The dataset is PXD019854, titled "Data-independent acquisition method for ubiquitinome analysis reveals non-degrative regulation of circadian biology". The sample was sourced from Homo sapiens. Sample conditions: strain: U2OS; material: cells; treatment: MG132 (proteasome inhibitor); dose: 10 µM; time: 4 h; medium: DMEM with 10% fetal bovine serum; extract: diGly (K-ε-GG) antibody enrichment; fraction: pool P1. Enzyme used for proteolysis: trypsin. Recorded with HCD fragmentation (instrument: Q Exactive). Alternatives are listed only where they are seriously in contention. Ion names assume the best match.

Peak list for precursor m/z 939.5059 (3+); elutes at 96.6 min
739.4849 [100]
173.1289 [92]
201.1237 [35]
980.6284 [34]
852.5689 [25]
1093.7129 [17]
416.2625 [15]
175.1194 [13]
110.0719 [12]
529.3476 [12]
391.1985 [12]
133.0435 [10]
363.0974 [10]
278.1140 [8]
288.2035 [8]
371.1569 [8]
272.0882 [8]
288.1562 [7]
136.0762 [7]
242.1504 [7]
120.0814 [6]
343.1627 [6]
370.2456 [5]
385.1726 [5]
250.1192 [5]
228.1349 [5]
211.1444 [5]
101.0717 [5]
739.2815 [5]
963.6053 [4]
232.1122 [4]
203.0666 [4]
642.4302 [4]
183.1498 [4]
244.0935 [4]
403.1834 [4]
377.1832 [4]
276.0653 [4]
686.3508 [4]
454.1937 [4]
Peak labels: [(175.1194, "y1"), (288.2035, "y2"), (416.2625, "y3"), (529.3476, "y4"), (642.4302, "y5"), (739.4849, "y6"), (370.2456, "y6^2"), (852.5689, "y7"), (980.6284, "y8"), (1093.7129, "y9"), (201.1237, "b2"), (288.1562, "b3"), (403.1834, "b4"), (963.6053, "y8-17"), (385.1726, "b4-18"), (173.1289, "a2"), (183.1498, "int(LP-28)"), (203.0666, "int(SD)"), (211.1444, "int(LP)"), (228.1349, "int(VQ)"), (242.1504, "int(IQ)"), (244.0935, "int(QD)"), (250.1192, "int(NY-28)"), (276.0653, "int(DC(cam))"), (278.1140, "int(NY)"), (343.1627, "int(VQD)"), (363.0974, "int(SDC(cam))"), (377.1832, "int(VNY)"), (391.1985, "int(NYI)"), (101.0717, "immonium Q"), (133.0435, "immonium C(cam)"), (136.0762, "immonium Y")]
Hits:
* SLSDC(cam)VNYIVQDSK(gg)IQLPIIQLR (0.99)
Chemical formula: C123H206N34O39S
Precursor mass error: +2.0 ppm
Bond coverage: 12 of 22
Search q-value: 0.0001
Source protein: Inhibitor of nuclear factor kappa-B kinase subunit alpha (CHUK, O15111)
Position in protein: 402-424
Species: Homo sapiens